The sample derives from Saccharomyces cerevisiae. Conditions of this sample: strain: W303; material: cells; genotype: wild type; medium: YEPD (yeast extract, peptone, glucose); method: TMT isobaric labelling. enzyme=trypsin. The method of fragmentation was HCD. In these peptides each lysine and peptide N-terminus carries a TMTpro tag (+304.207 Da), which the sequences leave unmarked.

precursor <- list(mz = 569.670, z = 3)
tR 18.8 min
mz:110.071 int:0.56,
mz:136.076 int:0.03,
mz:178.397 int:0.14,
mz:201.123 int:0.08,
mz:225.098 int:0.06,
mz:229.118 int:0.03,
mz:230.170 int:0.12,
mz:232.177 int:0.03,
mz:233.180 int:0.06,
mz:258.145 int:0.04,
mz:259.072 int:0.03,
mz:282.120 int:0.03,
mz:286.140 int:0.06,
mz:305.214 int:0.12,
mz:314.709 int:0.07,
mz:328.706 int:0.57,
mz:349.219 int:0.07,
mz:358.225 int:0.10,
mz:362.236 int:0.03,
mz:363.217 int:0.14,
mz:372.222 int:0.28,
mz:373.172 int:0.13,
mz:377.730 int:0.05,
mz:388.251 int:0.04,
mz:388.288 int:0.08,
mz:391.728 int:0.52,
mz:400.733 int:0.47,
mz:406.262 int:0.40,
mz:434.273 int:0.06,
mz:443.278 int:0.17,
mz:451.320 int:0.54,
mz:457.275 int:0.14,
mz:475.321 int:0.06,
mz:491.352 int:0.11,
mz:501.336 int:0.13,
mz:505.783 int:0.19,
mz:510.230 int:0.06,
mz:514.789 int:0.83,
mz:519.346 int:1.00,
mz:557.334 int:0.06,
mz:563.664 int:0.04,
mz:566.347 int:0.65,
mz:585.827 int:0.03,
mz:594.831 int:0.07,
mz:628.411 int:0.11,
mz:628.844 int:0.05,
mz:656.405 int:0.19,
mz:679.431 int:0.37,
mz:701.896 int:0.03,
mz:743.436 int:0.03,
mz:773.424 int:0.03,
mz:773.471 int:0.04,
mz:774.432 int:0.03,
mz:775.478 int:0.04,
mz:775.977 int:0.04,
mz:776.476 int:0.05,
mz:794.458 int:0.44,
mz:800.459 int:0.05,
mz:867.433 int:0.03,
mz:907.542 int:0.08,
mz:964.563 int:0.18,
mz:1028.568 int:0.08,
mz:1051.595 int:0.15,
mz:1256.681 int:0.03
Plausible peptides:
  TIHSGLDIDK 99%
Mods: only the fixed ones | Molecular formula: C63[13C]14H129N15[15N]4O23 | Monoisotopic mass: 1705.9860 Da | Matched intensity: 85% | Backbone bonds with an ion: 9 of 9 | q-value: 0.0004 | Protein: Vacuolar-sorting protein SNF7 (SNF7, P39929) | Location: 116-125 | Species: Saccharomyces cerevisiae | Neutral mass: 1705.988 Da
Matched peaks: 451.320 is y1 +K, 566.347 is y2 +D, 679.431 is y3 +I, 794.458 is y4 +D, 907.542 is y5 +L, 964.563 is y6 +G, 1051.595 is y7 +S, 594.831 is y8++ +H, 406.262 is b1 +T, 519.346 is b2 +I, 656.405 is b3 +H, 328.706 is b3++, 743.436 is b4 +S, 372.222 is b4++, 800.459 is b5 +G, 400.733 is b5++, 457.275 is b6++ +L, 1028.568 is b7 +D, 514.789 is b7++, 1256.681 is b9 +ID, 628.844 is b9++, 585.827 is y8-H2O++, 501.336 is b2-H2O, 363.217 is b4-H2O++, 391.728 is b5-H2O++, 505.783 is b7-H2O++, 491.352 is a2, 628.411 is a3, 563.664 is prec-H2O+++, 201.123 is internal-LD-CO, 225.098 is internal-HS, 229.118 is internal-LD, 258.145 is internal-SGL, 282.120 is internal-HSG, 286.140 is internal-GLD, 373.172 is internal-SGLD, 110.071 is imm H, 305.214 is intact tag